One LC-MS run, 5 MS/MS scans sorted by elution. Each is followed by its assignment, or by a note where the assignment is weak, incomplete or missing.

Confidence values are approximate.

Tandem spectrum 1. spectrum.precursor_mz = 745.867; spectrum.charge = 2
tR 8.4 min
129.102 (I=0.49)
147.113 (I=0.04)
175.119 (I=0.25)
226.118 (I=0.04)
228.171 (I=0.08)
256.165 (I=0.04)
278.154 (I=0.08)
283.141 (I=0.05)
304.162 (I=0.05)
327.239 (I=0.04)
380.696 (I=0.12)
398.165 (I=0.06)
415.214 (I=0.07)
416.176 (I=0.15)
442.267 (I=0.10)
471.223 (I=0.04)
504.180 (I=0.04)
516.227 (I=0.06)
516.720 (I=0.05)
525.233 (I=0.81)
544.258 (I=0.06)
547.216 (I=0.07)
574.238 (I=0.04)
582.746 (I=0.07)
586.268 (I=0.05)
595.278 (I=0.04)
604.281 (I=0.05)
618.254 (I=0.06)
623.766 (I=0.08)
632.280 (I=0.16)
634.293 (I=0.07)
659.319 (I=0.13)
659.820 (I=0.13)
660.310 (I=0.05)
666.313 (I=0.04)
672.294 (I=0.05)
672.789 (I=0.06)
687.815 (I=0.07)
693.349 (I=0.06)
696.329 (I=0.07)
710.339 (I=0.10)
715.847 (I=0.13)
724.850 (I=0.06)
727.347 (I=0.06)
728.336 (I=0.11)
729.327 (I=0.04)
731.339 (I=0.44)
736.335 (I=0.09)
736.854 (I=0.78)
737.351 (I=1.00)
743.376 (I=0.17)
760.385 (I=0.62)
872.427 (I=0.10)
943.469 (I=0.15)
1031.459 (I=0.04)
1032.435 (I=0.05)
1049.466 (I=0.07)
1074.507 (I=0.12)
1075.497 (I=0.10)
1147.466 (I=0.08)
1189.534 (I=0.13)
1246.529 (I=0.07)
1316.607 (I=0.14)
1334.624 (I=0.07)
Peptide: VKVDC[Propionamide]DHYRER
Match confidence: 0.75
Marked peaks:
129.102 (I=0.49) none
147.113 (I=0.04) none
175.119 (I=0.25) y1
226.118 (I=0.04) none
228.171 (I=0.08) b2
256.165 (I=0.04) none
278.154 (I=0.08) none
283.141 (I=0.05) none
304.162 (I=0.05) y2
327.239 (I=0.04) b3
380.696 (I=0.12) y5++
398.165 (I=0.06) none
415.214 (I=0.07) none
416.176 (I=0.15) none
442.267 (I=0.10) b4
471.223 (I=0.04) none
504.180 (I=0.04) VDC[Propionamide]D internal
516.227 (I=0.06) none
516.720 (I=0.05) y7-NH3++
525.233 (I=0.81) y7++
544.258 (I=0.06) none
547.216 (I=0.07) none
574.238 (I=0.04) y8-NH3++
582.746 (I=0.07) y8++
586.268 (I=0.05) none
595.278 (I=0.04) none
604.281 (I=0.05) none
618.254 (I=0.06) none
623.766 (I=0.08) y9-NH3++
632.280 (I=0.16) y9++
634.293 (I=0.07) none
659.319 (I=0.13) none
659.820 (I=0.13) none
660.310 (I=0.05) none
666.313 (I=0.04) none
672.294 (I=0.05) none
672.789 (I=0.06) none
687.815 (I=0.07) y10-NH3++
693.349 (I=0.06) none
696.329 (I=0.07) y10++
710.339 (I=0.10) none
715.847 (I=0.13) none
724.850 (I=0.06) none
727.347 (I=0.06) none
728.336 (I=0.11) none
729.327 (I=0.04) none
731.339 (I=0.44) b6
736.335 (I=0.09) none
736.854 (I=0.78) parent-H2O++
737.351 (I=1.00) parent-NH3++
743.376 (I=0.17) none
760.385 (I=0.62) y5
872.427 (I=0.10) none
943.469 (I=0.15) none
1031.459 (I=0.04) b8
1032.435 (I=0.05) y7-NH3
1049.466 (I=0.07) y7
1074.507 (I=0.12) none
1075.497 (I=0.10) none
1147.466 (I=0.08) y8-NH3
1189.534 (I=0.13) none
1246.529 (I=0.07) y9-NH3
1316.607 (I=0.14) b10
1334.624 (I=0.07) none

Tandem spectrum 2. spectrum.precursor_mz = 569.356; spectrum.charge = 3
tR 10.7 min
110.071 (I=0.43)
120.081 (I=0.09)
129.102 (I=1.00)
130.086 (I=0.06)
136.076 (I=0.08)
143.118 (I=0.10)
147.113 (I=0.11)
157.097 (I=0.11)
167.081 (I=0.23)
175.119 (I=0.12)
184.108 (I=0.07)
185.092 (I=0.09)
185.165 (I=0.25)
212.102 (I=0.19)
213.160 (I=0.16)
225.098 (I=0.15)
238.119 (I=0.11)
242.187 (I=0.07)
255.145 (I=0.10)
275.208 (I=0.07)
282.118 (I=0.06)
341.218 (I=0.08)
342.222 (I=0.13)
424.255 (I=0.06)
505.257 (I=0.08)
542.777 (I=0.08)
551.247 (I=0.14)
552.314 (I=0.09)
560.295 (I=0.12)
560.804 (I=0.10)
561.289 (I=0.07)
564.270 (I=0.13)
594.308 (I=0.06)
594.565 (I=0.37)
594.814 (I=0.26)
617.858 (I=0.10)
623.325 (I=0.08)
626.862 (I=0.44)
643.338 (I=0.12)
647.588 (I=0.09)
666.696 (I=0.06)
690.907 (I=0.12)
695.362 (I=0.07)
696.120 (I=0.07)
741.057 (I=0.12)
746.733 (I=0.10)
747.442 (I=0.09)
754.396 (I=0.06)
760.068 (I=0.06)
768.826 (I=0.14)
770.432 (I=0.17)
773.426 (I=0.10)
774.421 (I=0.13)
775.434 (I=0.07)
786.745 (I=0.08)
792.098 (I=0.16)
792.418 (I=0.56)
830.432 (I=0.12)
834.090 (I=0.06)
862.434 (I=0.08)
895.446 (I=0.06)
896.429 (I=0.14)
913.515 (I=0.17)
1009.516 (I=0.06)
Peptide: VIIKPGTVKPHKNFK
Match confidence: 0.85
Marked peaks:
110.071 (I=0.43) imm. H
120.081 (I=0.09) imm. F
129.102 (I=1.00) y1-H2O
130.086 (I=0.06) y1-NH3
136.076 (I=0.08) none
143.118 (I=0.10) none
147.113 (I=0.11) y1
157.097 (I=0.11) none
167.081 (I=0.23) none
175.119 (I=0.12) none
184.108 (I=0.07) none
185.092 (I=0.09) none
185.165 (I=0.25) a2
212.102 (I=0.19) none
213.160 (I=0.16) b2
225.098 (I=0.15) none
238.119 (I=0.11) none
242.187 (I=0.07) none
255.145 (I=0.10) none
275.208 (I=0.07) none
282.118 (I=0.06) none
341.218 (I=0.08) none
342.222 (I=0.13) none
424.255 (I=0.06) none
505.257 (I=0.08) none
542.777 (I=0.08) none
551.247 (I=0.14) none
552.314 (I=0.09) none
560.295 (I=0.12) none
560.804 (I=0.10) none
561.289 (I=0.07) none
564.270 (I=0.13) none
594.308 (I=0.06) none
594.565 (I=0.37) none
594.814 (I=0.26) none
617.858 (I=0.10) y11-H2O++
623.325 (I=0.08) none
626.862 (I=0.44) y11++
643.338 (I=0.12) none
647.588 (I=0.09) none
666.696 (I=0.06) none
690.907 (I=0.12) y12++
695.362 (I=0.07) none
696.120 (I=0.07) none
741.057 (I=0.12) none
746.733 (I=0.10) none
747.442 (I=0.09) none
754.396 (I=0.06) none
760.068 (I=0.06) none
768.826 (I=0.14) none
770.432 (I=0.17) y6
773.426 (I=0.10) none
774.421 (I=0.13) none
775.434 (I=0.07) none
786.745 (I=0.08) none
792.098 (I=0.16) none
792.418 (I=0.56) none
830.432 (I=0.12) none
834.090 (I=0.06) none
862.434 (I=0.08) none
895.446 (I=0.06) none
896.429 (I=0.14) none
913.515 (I=0.17) none
1009.516 (I=0.06) none

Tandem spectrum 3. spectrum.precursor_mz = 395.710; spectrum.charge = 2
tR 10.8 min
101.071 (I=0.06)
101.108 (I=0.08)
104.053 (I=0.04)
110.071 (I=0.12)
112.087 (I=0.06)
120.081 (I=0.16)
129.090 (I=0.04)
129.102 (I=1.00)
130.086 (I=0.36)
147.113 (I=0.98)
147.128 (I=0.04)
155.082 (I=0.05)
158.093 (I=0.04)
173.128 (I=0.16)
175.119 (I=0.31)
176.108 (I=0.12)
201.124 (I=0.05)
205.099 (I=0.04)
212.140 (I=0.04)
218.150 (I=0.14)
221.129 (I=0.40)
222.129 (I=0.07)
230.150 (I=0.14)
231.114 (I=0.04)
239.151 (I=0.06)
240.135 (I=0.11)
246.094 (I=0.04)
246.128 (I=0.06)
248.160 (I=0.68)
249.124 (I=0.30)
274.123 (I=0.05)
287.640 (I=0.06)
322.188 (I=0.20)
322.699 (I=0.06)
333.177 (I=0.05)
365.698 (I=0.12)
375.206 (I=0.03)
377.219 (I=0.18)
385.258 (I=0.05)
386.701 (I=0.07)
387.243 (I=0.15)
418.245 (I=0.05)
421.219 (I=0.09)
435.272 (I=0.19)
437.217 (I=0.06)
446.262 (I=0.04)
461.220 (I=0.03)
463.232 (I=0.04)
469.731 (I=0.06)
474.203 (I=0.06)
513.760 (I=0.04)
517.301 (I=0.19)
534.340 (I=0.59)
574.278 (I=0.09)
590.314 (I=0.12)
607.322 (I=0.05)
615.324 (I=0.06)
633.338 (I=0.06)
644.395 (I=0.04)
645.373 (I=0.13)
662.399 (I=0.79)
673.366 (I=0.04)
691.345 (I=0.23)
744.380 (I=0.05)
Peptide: VC[Propionamide]ALDAK
Match confidence: 0.90
Marked peaks:
101.071 (I=0.06) none
101.108 (I=0.08) imm. K
104.053 (I=0.04) none
110.071 (I=0.12) none
112.087 (I=0.06) none
120.081 (I=0.16) none
129.090 (I=0.04) none
129.102 (I=1.00) y1-H2O
130.086 (I=0.36) y1-NH3
147.113 (I=0.98) y1
147.128 (I=0.04) none
155.082 (I=0.05) none
158.093 (I=0.04) none
173.128 (I=0.16) none
175.119 (I=0.31) none
176.108 (I=0.12) none
201.124 (I=0.05) y2-NH3
205.099 (I=0.04) none
212.140 (I=0.04) none
218.150 (I=0.14) y2
221.129 (I=0.40) none
222.129 (I=0.07) none
230.150 (I=0.14) none
231.114 (I=0.04) none
239.151 (I=0.06) none
240.135 (I=0.11) none
246.094 (I=0.04) none
246.128 (I=0.06) a2
248.160 (I=0.68) none
249.124 (I=0.30) none
274.123 (I=0.05) b2
287.640 (I=0.06) none
322.188 (I=0.20) none
322.699 (I=0.06) none
333.177 (I=0.05) y3
365.698 (I=0.12) none
375.206 (I=0.03) none
377.219 (I=0.18) none
385.258 (I=0.05) none
386.701 (I=0.07) parent-H2O++
387.243 (I=0.15) none
418.245 (I=0.05) none
421.219 (I=0.09) none
435.272 (I=0.19) none
437.217 (I=0.06) none
446.262 (I=0.04) y4
461.220 (I=0.03) none
463.232 (I=0.04) none
469.731 (I=0.06) none
474.203 (I=0.06) C[Propionamide]ALD internal
513.760 (I=0.04) none
517.301 (I=0.19) y5
534.340 (I=0.59) none
574.278 (I=0.09) none
590.314 (I=0.12) none
607.322 (I=0.05) none
615.324 (I=0.06) none
633.338 (I=0.06) none
644.395 (I=0.04) none
645.373 (I=0.13) none
662.399 (I=0.79) none
673.366 (I=0.04) none
691.345 (I=0.23) y6
744.380 (I=0.05) none

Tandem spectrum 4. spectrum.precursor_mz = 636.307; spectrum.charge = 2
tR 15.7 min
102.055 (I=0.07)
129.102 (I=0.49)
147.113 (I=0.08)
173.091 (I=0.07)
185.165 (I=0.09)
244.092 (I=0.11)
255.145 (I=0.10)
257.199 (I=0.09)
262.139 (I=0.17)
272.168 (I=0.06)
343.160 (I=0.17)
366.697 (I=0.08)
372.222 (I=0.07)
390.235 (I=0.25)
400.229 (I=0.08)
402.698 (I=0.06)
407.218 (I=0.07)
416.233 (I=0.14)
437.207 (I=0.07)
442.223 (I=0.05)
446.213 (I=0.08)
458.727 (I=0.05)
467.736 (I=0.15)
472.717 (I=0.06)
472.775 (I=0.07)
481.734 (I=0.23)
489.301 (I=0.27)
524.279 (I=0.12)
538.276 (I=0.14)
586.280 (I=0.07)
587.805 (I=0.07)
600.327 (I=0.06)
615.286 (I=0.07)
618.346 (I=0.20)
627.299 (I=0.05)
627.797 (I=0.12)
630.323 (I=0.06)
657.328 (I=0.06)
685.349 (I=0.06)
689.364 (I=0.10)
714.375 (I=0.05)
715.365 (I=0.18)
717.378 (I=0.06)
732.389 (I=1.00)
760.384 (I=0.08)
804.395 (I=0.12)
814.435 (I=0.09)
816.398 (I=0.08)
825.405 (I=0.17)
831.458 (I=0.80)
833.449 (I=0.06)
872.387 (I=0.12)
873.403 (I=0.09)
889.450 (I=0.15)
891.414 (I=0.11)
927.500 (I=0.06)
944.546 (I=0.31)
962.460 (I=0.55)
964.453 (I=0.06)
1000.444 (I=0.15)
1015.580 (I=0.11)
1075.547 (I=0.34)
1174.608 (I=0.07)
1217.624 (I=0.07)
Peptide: SGANERQEQPR
Match confidence: 0.55
Marked peaks:
102.055 (I=0.07) imm. E
129.102 (I=0.49) none
147.113 (I=0.08) none
173.091 (I=0.07) none
185.165 (I=0.09) none
244.092 (I=0.11) none
255.145 (I=0.10) y2-NH3
257.199 (I=0.09) none
262.139 (I=0.17) none
272.168 (I=0.06) y2
343.160 (I=0.17) none
366.697 (I=0.08) none
372.222 (I=0.07) none
390.235 (I=0.25) none
400.229 (I=0.08) y3
402.698 (I=0.06) none
407.218 (I=0.07) y6++
416.233 (I=0.14) none
437.207 (I=0.07) none
442.223 (I=0.05) none
446.213 (I=0.08) none
458.727 (I=0.05) none
467.736 (I=0.15) none
472.717 (I=0.06) none
472.775 (I=0.07) none
481.734 (I=0.23) none
489.301 (I=0.27) none
524.279 (I=0.12) none
538.276 (I=0.14) none
586.280 (I=0.07) none
587.805 (I=0.07) none
600.327 (I=0.06) none
615.286 (I=0.07) b6
618.346 (I=0.20) none
627.299 (I=0.05) parent-H2O++
627.797 (I=0.12) parent-NH3++
630.323 (I=0.06) none
657.328 (I=0.06) y5
685.349 (I=0.06) none
689.364 (I=0.10) none
714.375 (I=0.05) none
715.365 (I=0.18) none
717.378 (I=0.06) none
732.389 (I=1.00) none
760.384 (I=0.08) none
804.395 (I=0.12) none
814.435 (I=0.09) none
816.398 (I=0.08) none
825.405 (I=0.17) none
831.458 (I=0.80) none
833.449 (I=0.06) none
872.387 (I=0.12) b8
873.403 (I=0.09) none
889.450 (I=0.15) none
891.414 (I=0.11) none
927.500 (I=0.06) none
944.546 (I=0.31) none
962.460 (I=0.55) none
964.453 (I=0.06) none
1000.444 (I=0.15) b9
1015.580 (I=0.11) none
1075.547 (I=0.34) none
1174.608 (I=0.07) none
1217.624 (I=0.07) none

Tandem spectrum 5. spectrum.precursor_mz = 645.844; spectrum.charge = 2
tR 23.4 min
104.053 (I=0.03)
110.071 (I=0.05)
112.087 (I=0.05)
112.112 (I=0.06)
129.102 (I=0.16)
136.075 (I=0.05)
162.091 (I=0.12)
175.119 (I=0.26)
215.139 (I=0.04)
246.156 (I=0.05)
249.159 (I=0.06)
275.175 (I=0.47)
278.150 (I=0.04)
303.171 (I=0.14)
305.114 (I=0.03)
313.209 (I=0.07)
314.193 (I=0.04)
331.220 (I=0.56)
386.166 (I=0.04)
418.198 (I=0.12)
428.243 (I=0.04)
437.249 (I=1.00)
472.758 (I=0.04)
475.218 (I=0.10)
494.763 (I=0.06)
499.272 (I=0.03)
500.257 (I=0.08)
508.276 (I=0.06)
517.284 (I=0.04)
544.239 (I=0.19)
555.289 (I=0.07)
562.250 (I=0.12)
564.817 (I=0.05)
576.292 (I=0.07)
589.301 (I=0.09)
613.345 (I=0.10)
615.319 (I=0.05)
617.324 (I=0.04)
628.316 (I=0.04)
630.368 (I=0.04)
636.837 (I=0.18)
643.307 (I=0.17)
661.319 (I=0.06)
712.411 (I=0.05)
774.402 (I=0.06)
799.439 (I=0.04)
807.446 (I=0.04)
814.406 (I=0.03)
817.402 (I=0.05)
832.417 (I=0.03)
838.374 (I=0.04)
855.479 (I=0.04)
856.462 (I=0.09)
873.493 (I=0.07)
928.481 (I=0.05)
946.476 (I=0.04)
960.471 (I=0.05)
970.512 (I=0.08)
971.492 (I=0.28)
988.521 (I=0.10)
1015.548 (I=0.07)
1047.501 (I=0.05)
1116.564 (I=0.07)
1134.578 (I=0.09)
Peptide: [Delta:H(2)C(2)]-LYDGSVIADRR
Match confidence: 0.85
Marked peaks:
104.053 (I=0.03) none
110.071 (I=0.05) none
112.087 (I=0.05) imm. R-NH3
112.112 (I=0.06) a1
129.102 (I=0.16) none
136.075 (I=0.05) imm. Y
162.091 (I=0.12) none
175.119 (I=0.26) y1
215.139 (I=0.04) none
246.156 (I=0.05) none
249.159 (I=0.06) none
275.175 (I=0.47) a2
278.150 (I=0.04) none
303.171 (I=0.14) b2
305.114 (I=0.03) none
313.209 (I=0.07) y2-H2O
314.193 (I=0.04) y2-NH3
331.220 (I=0.56) y2
386.166 (I=0.04) none
418.198 (I=0.12) b3
428.243 (I=0.04) none
437.249 (I=1.00) y8++
472.758 (I=0.04) none
475.218 (I=0.10) b4
494.763 (I=0.06) y9++
499.272 (I=0.03) y4-H2O
500.257 (I=0.08) y4-NH3
508.276 (I=0.06) none
517.284 (I=0.04) y4
544.239 (I=0.19) b5-H2O
555.289 (I=0.07) none
562.250 (I=0.12) b5
564.817 (I=0.05) none
576.292 (I=0.07) y10++
589.301 (I=0.09) none
613.345 (I=0.10) y5-NH3
615.319 (I=0.05) none
617.324 (I=0.04) none
628.316 (I=0.04) none
630.368 (I=0.04) y5
636.837 (I=0.18) parent-H2O++
643.307 (I=0.17) b6-H2O
661.319 (I=0.06) b6
712.411 (I=0.05) y6-NH3
774.402 (I=0.06) b7
799.439 (I=0.04) y7-NH3
807.446 (I=0.04) none
814.406 (I=0.03) none
817.402 (I=0.05) none
832.417 (I=0.03) none
838.374 (I=0.04) none
855.479 (I=0.04) y8-H2O
856.462 (I=0.09) y8-NH3
873.493 (I=0.07) y8
928.481 (I=0.05) none
946.476 (I=0.04) none
960.471 (I=0.05) b9
970.512 (I=0.08) y9-H2O
971.492 (I=0.28) y9-NH3
988.521 (I=0.10) y9
1015.548 (I=0.07) none
1047.501 (I=0.05) none
1116.564 (I=0.07) b10
1134.578 (I=0.09) none

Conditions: The specimen is from Akkermansia muciniphila ATCC BAA-835. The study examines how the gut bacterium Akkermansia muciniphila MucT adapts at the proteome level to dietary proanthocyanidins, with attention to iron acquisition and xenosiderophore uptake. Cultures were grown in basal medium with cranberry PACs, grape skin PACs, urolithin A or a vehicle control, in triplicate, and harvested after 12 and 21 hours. Sample conditions: strain: MucT (ATCC BAA-835); material: cells; medium: basal medium; treatment: vehicle control; time: 12 h. Proteins were digested with trypsin. The instrument was Orbitrap Exploris 480, and the fragmentation method was HCD.